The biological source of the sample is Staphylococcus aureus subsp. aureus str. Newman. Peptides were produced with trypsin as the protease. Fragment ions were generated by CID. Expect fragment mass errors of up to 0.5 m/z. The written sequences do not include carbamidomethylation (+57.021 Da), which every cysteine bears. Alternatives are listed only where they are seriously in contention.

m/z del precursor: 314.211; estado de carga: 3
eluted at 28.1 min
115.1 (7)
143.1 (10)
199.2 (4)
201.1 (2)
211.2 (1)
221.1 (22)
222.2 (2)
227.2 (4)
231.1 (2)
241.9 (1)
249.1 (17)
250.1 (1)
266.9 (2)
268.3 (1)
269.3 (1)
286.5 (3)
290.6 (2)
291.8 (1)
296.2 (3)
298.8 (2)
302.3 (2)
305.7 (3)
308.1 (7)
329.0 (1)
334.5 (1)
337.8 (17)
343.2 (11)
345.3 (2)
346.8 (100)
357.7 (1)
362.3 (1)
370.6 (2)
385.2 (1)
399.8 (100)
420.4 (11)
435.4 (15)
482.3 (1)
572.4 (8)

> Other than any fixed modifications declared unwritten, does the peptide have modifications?
No, there is none to report.

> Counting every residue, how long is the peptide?
9 residues long.

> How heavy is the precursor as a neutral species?
Evaluating 3 × (m/z − 1.00728) gives 939.611 Da.

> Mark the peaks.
{"572.4": "y5", "343.2": "y6^2 +L", "399.8": "y7^2 +I", "435.4": "y8^2 +A", "143.1": "b2 +AA", "115.1": "a2"}

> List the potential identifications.
AAILPLSKK
Confidence in the match: very high, 98%

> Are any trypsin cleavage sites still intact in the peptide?
Yes, 1: after K8.